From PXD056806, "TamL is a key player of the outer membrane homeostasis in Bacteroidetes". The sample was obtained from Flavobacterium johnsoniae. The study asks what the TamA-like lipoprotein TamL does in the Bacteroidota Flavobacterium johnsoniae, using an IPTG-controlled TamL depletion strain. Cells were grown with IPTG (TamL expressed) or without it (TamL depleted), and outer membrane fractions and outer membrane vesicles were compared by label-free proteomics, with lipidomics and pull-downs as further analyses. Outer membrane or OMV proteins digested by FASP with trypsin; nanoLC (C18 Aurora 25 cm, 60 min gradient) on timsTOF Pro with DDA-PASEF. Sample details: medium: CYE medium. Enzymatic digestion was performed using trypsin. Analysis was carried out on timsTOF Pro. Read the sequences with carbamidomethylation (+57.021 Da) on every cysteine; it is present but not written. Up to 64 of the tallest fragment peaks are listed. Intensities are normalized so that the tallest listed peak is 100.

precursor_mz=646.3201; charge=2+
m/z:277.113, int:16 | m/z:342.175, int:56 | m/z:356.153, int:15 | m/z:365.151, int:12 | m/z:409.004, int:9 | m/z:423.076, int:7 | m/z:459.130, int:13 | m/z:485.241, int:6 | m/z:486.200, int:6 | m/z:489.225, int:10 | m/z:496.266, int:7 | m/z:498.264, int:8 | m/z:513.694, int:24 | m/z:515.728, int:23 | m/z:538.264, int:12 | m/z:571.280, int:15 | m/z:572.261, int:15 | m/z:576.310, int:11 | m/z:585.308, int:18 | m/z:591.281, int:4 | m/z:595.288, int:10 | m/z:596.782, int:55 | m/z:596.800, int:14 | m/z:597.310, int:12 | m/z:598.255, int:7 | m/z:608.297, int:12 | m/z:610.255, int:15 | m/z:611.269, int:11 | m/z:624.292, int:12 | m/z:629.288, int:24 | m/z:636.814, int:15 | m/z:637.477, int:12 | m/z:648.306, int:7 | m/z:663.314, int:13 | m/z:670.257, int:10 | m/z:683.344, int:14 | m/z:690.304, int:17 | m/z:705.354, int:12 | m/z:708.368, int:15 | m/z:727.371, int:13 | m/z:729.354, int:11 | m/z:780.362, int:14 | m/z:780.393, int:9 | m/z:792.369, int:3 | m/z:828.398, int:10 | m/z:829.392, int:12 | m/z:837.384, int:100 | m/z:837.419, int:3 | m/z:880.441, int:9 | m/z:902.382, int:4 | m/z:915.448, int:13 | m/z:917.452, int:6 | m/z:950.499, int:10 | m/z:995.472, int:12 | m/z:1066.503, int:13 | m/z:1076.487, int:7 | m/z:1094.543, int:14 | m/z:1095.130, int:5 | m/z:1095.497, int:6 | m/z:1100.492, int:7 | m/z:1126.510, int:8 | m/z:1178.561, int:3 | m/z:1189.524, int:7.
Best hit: LNNIGNQAYER 0.99
Calculated monoisotopic mass: 1290.6317 Da | Precursor mass error: -4.7 ppm | Protein match: TonB-dependent receptor (BKM63_12290, A0A1J7CIB2) | Organism: Flavobacterium johnsoniae | Order taken from the database: N6-Q7, A8-R11
Ions assigned: 342.175 b3, 538.264 y4, 648.306 y5-18, 780.362 y6, 837.384 y7, 1100.492 b10-17, 1178.561 y10